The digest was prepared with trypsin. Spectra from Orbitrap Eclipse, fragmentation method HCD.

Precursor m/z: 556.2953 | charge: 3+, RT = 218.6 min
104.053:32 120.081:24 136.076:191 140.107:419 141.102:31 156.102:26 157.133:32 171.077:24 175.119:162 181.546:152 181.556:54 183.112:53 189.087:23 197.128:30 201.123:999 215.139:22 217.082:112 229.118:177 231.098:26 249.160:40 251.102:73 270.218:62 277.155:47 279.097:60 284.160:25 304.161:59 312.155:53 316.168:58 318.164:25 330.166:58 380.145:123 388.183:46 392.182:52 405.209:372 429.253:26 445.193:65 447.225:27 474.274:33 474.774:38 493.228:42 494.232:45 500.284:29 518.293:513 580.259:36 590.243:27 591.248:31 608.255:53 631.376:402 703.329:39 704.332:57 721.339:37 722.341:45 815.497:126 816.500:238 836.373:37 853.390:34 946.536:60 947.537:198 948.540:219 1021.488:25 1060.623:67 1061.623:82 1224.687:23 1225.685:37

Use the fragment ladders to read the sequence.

Neutral mass 1665.864 Da (precursor m/z 556.2953, 3+).

Take water plus a proton (19.018) as the start and read the y series from the C-terminus:
y1 175.119: +156.101 = R
y2 304.161: +129.042 = E
y3 405.209: +101.048 = T
y4 518.293: +113.084 = L/I
y5 631.376: +113.083 = L/I
y ion 815.497: +184.121 = a gap consistent with A + L/I
y ion 946.536: +131.039 = M
From the final y ion to the full peptide (MH+): 720.34 = a stretch of undetermined residues

b fragments, read from the N-terminus, starting with one proton (1.007):
b2 229.118: +228.111 = a gap consistent with D + L/I, or E + V, or M + P
b3 330.166: +101.048 = T
b4 445.193: +115.027 = D
b5 608.255: +163.062 = Y
b6 721.339: +113.084 = L/I

From these steps alone: (228.111 Da)TDYLM(184.121 Da)LLTER. Each L may be isoleucine.

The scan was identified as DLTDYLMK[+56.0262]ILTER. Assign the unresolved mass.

228.111: DL, 228.111 by calculation
184.121: K[+56.0262], 184.121 by calculation
Calculated mass 1665.865 Da; observed 1665.864 Da.

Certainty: 0.90
Labelled peaks: immonium M 104.053; immonium Y 136.076; y1 175.119; int(TD-CO) 189.087; int(LT-H2O) 197.128; a2 201.123; int(LT) 215.139; int(TD) 217.082; b2 229.118; int(TE) 231.098; int(YL-CO) 249.160; int(DY-CO) 251.102; int(YL) 277.155; int(DY) 279.097; y2 304.161; b3-H2O 312.155; int(MK[+56.0262]) 316.168; b3 330.166; int(TDY) 380.145; y3-NH3 388.183; int(DYL) 392.182; y3 405.209; int(LMK[+56.0262]) 429.253; b4 445.193; int(LTDY) 493.228; y4-H2O 500.284; y4 518.293; a5 580.259; b5-H2O 590.243; b5 608.255; y5 631.376; b6-H2O 703.329; b6 721.339; y6 815.497; y7 946.536